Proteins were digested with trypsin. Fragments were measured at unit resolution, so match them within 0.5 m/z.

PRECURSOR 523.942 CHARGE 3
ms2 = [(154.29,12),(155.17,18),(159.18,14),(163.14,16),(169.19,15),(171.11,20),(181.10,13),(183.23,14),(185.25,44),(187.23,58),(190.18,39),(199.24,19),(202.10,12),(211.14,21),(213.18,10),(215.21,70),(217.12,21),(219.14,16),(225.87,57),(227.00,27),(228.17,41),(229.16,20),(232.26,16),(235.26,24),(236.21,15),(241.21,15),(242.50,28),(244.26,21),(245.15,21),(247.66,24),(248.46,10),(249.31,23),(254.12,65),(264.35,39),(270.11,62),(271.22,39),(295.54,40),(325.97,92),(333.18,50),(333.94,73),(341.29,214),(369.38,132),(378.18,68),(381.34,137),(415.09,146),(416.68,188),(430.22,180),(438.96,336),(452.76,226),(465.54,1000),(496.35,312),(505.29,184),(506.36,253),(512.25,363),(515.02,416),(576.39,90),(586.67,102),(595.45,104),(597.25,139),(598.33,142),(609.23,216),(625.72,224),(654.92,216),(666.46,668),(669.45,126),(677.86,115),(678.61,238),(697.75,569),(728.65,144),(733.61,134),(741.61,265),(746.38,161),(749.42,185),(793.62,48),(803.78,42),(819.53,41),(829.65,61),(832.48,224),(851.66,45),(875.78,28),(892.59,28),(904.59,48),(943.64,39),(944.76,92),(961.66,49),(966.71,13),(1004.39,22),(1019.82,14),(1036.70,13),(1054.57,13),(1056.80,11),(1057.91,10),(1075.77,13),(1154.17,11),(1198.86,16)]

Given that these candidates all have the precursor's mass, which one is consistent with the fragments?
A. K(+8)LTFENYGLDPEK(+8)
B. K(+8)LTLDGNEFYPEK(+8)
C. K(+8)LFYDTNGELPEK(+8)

Option: A; peptide: K(+8)LTFENYGLDPEK(+8). b and y ions matched: 16 for A, 5 for B and 6 for C.

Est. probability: 0.99
Interpreted peaks: 333.94: y6++ | 381.34: y3 | 452.76: b7++ | 496.35: y4 | 586.67: b10-H2O++ | 595.45: b10++ | 609.23: y5 | 666.46: y6 | 741.61: b6 | 829.65: y7 | 904.59: b7 | 961.66: b8